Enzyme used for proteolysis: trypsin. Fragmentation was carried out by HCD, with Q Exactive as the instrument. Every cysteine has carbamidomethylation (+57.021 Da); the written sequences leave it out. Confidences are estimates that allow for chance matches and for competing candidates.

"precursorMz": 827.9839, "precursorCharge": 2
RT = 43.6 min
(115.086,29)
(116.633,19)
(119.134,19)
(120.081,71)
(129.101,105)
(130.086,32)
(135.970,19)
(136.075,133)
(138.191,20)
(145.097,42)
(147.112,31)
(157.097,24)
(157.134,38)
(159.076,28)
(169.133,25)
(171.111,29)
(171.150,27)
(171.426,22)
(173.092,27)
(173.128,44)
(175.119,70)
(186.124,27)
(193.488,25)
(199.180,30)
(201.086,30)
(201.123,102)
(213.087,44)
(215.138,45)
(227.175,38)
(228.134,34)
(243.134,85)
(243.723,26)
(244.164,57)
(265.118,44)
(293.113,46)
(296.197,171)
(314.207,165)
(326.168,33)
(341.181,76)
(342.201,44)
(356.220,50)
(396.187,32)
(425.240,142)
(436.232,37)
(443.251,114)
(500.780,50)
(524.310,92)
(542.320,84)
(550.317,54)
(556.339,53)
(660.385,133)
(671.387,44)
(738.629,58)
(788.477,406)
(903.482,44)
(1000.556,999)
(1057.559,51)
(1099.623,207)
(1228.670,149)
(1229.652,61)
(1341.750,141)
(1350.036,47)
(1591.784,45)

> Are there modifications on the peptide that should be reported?
Negative.

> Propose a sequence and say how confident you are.
ISILEVPDKPGIAFR (almost certain)

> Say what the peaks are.
120.081 → immonium F
171.111 → GI internal
173.128 → a2
175.119 → y1
199.180 → IL-CO internal
201.123 → b2
213.087 → PD internal
215.138 → LE-CO internal
227.175 → IL internal
243.134 → LE internal
296.197 → b3-H2O
314.207 → b3
341.181 → PDK internal
342.201 → LEV internal
356.220 → ILE internal
443.251 → y8-H2O^2
500.780 → y9^2
550.317 → y10^2
556.339 → b5
660.385 → y6
788.477 → y7
1000.556 → y9
1099.623 → y10
1228.670 → y11
1341.750 → y12